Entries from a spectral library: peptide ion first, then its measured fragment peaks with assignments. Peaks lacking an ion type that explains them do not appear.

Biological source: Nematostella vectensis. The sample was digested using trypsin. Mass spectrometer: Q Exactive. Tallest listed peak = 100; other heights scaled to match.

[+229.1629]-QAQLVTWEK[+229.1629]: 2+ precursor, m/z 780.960
230.169 100 = tag ion
358.227 29 = b1
376.274 33 = y1
429.264 11 = b2
505.315 10 = y2
529.328 5 = a3
557.322 25 = b3
670.406 19 = b4
691.400 8 = y3
769.474 12 = b5
792.442 18 = y4
870.516 6 = b6
891.511 6 = y5
Match confidence: 0.99

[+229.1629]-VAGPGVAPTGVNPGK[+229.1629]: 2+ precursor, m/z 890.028
230.169 100 = tag ion
301.242 30 = a1
329.237 47 = b1
376.274 18 = y1
400.274 40 = b2
457.295 31 = b3
530.348 93 = y3
611.368 19 = b5
644.390 36 = y4
682.441 26 = a6
710.437 44 = b6
781.473 53 = b7
800.479 11 = y6
998.579 56 = y8
1069.615 31 = y9
1135.662 9 = b11
1249.704 18 = b12
1322.758 12 = y12
1379.777 13 = y13
1450.814 13 = y14
Match confidence: 0.99

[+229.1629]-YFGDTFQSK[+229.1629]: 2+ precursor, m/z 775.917
120.081 7 = imm(F)
136.075 11 = imm(Y)
230.169 100 = tag ion
376.274 36 = y1
393.233 13 = b1
463.305 8 = y2
712.346 17 = b4
839.479 15 = y5
1158.596 12 = y8
Match confidence: 0.98

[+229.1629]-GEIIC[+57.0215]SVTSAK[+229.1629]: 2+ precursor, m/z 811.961
230.169 100 = tag ion
287.190 12 = b1
376.274 45 = y1
388.238 15 = a2
416.233 63 = b2
447.311 21 = y2
501.321 18 = a3
529.316 52 = b3
534.343 25 = y3
614.405 9 = a4
635.390 34 = y4
642.400 37 = b4
734.458 9 = y5
774.433 9 = a5
802.429 18 = b5
821.489 21 = y6
889.460 24 = b6
960.533 8 = a7
970.518 8 = b7-H2O
981.519 37 = y7
988.531 15 = b7
1089.576 15 = b8
1094.604 24 = y8
1158.600 9 = b9-H2O
1176.609 8 = b9
1207.686 13 = y9
1229.637 7 = b10-H2O
Match confidence: 0.99